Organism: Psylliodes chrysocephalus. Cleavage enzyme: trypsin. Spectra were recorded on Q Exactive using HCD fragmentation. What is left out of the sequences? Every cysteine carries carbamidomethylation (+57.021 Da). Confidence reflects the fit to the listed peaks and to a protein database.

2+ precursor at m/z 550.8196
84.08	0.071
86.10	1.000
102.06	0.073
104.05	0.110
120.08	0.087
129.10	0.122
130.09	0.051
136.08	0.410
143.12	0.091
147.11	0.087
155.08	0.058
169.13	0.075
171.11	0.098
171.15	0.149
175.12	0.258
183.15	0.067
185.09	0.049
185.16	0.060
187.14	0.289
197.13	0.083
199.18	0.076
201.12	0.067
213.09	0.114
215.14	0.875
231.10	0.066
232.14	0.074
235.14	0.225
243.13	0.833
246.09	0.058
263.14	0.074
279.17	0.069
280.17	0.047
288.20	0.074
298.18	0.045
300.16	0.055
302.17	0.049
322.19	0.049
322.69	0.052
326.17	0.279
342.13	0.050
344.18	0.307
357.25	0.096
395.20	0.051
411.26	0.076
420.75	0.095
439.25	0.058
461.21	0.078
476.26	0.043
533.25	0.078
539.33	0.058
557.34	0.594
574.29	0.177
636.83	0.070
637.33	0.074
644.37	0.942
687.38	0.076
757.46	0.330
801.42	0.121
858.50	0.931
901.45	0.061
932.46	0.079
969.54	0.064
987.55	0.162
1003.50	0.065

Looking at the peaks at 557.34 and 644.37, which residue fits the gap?
For a gap of 87.03, the match is serine (S), with residue mass 87.03.

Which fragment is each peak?
* 175.12 = y1+
* 288.20 = y2+
* 557.34 = y5+
* 279.17 = y5++
* 644.37 = y6+
* 322.69 = y6++
* 757.46 = y7+
* 858.50 = y8+
* 987.55 = y9+
* 243.13 = b2+
* 344.18 = b3+
* 539.33 = y5-H2O+
* 420.75 = y8-H2O++
* 969.54 = y9-H2O+
* 326.17 = b3-H2O+
* 439.25 = b4-H2O+
* 215.14 = a2+
* 185.09 = int. SP
* 201.12 = int. IS
* 213.09 = int. ET-H2O
* 231.10 = int. ET
* 280.17 = int. ISP-H2O
* 298.18 = int. ISP
* 302.17 = int. TIS
* 86.10 = Imm-L/I
* 102.06 = Imm-E

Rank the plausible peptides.
IETISPTALR
Probability: 0.99
Not ruled out: none

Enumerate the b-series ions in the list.
b2 and b3.

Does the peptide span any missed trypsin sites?
Missed sites: 0.

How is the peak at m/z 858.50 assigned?
m/z 858.50 = y8+; the last 8 residues (TISPTALR), charge 1+.